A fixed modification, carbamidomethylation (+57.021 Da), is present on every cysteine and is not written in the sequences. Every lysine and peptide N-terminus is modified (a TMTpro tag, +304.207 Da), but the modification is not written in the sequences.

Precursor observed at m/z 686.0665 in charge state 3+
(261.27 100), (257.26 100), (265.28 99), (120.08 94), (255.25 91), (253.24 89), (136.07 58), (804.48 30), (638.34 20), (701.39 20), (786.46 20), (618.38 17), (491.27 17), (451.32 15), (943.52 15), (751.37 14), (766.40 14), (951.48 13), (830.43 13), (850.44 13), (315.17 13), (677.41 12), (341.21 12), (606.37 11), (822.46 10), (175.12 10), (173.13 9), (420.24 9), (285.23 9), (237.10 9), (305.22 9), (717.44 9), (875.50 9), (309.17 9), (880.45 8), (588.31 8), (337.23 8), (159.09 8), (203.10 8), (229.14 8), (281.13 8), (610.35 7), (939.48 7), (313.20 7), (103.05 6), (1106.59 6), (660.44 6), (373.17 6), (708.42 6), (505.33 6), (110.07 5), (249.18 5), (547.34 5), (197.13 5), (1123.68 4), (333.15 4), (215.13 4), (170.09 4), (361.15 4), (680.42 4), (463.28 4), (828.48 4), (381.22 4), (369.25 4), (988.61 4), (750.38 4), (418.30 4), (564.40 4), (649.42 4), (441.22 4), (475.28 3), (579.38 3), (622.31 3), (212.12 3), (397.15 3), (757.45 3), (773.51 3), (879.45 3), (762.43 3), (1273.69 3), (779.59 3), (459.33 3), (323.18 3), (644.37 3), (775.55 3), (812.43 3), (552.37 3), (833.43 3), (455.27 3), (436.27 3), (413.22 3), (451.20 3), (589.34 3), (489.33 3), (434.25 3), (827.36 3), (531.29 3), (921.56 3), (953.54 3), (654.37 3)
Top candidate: LAEVSIAFVNEQK
Posterior probability: 0.99
Modifications: only the fixed ones
Theoretical neutral mass: 2055.1861 Da
Explained intensity: 18%
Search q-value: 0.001
Neutral mass: 2055.178 Da
Residues the ladder does not order: I6-A7, F8-V9
Annotated peaks: 120.08 = immonium F, 305.22 = whole tag, 418.30 = b1, 451.32 = y1, 489.33 = b2, 579.38 = y2, 618.38 = b3, 708.42 = y3, 717.44 = b4, 786.46 = b5-H2O, 804.48 = b5, 822.46 = y4, 988.61 = b7
Probably mixed in: DAFQNAYLELGGLGER, 3+, precursor 686.36. Ions: 491.27 = b2, 531.29 = y5, 588.31 = y6, 638.34 = b3, 701.39 = y7, 766.40 = b4, 830.43 = y8, 880.45 = b5, 943.52 = y9, 951.48 = b6

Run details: Organism of origin: Cricetulus griseus. Sample details: run type: fraction series; strain: CHO-K1 GS; material: cells; extract: tryptic peptides, high pH reversed-phase fraction; fraction: fraction 3. The digesting enzyme was trypsin. What were the spectra measured on? timsTOF Pro.